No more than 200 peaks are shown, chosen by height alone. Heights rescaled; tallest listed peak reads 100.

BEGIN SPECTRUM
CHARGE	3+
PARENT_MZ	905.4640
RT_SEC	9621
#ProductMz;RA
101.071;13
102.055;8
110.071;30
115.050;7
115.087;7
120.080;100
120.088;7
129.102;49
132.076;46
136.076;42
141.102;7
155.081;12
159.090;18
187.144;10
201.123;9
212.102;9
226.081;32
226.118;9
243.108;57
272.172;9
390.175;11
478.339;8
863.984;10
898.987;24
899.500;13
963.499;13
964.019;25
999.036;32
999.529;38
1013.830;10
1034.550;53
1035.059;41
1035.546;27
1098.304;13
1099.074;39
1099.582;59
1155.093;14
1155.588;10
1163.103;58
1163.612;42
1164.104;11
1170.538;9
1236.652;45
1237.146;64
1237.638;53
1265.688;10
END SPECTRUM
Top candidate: NQFQEAAEAWMAGTLQLGQVLRPR
Estimated confidence: probable, 90%
Formula: C119H188N36O35S
Calculated monoisotopic mass: 2713.3759 Da
Mass error: -2.1 ppm
Matched intensity: 68%
Backbone bonds with an ion: 8 of 23
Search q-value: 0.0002
Protein match: Hyaluronidase-1 (Hyal1, Q91ZJ9)
Protein's organism: Mus musculus
Neutral mass: 2713.370 Da
Order not shown by the fragments: N1-Q2, A9-R22, P23-R24
Peak labels:
imm(Q)	101.07
imm(E)	102.06
imm(F)	120.08
imm(W)	159.09
b2-NH3	226.08
b2	243.11
y2	272.17
b3	390.18
y16++	898.99
y17++	963.50
y18++	999.04
y18++ isotope	999.53
y19++	1034.55
y19++ isotope	1035.06
y20++	1099.07
y20++ isotope	1099.58
y21++	1163.10
y21++ isotope	1163.61
y21++ 2nd isotope	1164.10
y22++	1236.65
y22++ isotope	1237.15
y22++ 2nd isotope	1237.64

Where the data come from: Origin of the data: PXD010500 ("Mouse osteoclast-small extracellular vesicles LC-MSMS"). Species sampled: Mus musculus. Sample conditions: strain: RAW264.7; material: small extracellular vesicles from maturing osteoclasts; treatment: RANKL 100 ng/mL and M-CSF 10 ng/mL; medium: alpha-MEM with 10% FBS; extract: 100,000 g pellet, tryptic digest. Protein digestion was performed with trypsin. The experiment used Q Exactive as its mass spectrometer.